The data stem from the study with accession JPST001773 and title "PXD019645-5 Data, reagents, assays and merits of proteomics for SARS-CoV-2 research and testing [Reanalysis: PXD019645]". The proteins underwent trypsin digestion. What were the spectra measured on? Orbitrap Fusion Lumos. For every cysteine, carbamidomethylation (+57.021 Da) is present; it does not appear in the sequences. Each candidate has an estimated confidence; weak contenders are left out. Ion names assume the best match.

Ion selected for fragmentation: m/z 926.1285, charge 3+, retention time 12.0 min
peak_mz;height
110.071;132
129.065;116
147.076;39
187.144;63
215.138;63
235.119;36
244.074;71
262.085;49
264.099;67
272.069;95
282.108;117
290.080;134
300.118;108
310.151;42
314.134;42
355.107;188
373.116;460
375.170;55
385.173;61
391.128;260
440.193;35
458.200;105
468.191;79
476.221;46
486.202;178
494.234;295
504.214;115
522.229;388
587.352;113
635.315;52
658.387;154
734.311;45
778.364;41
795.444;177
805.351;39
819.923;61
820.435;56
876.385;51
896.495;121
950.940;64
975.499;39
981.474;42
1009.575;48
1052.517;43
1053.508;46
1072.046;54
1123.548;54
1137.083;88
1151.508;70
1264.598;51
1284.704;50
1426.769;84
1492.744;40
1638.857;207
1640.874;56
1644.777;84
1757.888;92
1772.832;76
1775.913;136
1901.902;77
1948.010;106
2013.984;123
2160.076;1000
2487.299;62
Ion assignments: 110.071: imm. H; 187.144: int(TL-CO); 215.138: int(TL); 235.119: int(HP); 262.085: a2; 272.069: b2-H2O; 290.080: b2; 310.151: int(TAH); 314.134: int(PDT); 373.116: b3-H2O; 375.170: int(CTL); 385.173: int(PDTA); 391.128: b3; 486.202: b4-H2O; 504.214: b4; 522.229: int(PDTAH); 587.352: y5; 658.387: y6; 795.444: y7; 819.923: y15++; 896.495: y8; 1009.575: y9; 1137.083: y21++; 1284.704: y11; 1426.769: y13; 1638.857: y15; 1757.888: y16-H2O; 1775.913: y16; 1948.010: y18; 2160.076: y20; 2487.299: y23
Possible identities:
1) ECTLLPDTAHPDAAFQLTHAAQQLK (99%)
Molecular formula: C121H190N34O39S
Backbone bonds with an ion: 14 of 24
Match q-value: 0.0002